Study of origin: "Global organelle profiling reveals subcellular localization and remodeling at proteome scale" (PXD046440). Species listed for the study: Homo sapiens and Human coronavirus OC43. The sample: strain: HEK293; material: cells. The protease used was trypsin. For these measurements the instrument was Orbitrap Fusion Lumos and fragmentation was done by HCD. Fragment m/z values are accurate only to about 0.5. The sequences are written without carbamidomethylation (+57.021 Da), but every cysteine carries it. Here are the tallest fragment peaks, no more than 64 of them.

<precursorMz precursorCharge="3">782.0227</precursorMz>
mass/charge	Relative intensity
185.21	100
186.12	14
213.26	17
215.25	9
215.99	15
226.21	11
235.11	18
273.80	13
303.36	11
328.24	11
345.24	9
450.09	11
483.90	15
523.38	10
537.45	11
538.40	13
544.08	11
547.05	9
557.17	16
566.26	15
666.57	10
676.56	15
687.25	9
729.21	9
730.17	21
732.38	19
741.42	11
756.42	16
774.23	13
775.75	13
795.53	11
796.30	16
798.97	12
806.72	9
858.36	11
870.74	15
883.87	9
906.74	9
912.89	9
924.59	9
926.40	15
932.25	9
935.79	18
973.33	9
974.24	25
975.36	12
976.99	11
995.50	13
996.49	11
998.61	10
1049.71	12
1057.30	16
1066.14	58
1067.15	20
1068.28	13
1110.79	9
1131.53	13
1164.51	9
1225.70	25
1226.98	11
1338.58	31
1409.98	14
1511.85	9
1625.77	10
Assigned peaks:
303.36 y2 +RK
537.45 y4 +SF
666.57 y5 +E
795.53 y6 +E
924.59 y7 +E
995.50 y8 +A
1110.79 y9 +D
1225.70 y10 +D
1338.58 y11 +L
1066.14 y18++
213.26 b2 +VI
328.24 b3 +D
185.21 a2
Top hit: VIDFDENTALDDAEEESFRK as its M+1 isotope, uncertain; alternatively VIDFDEN(+0.98)TALDDAEEESFRK, outside chance
The extra dalton could be deamidation or an isotope peak.
Observed mass: 2343.046 Da (M+1 peak)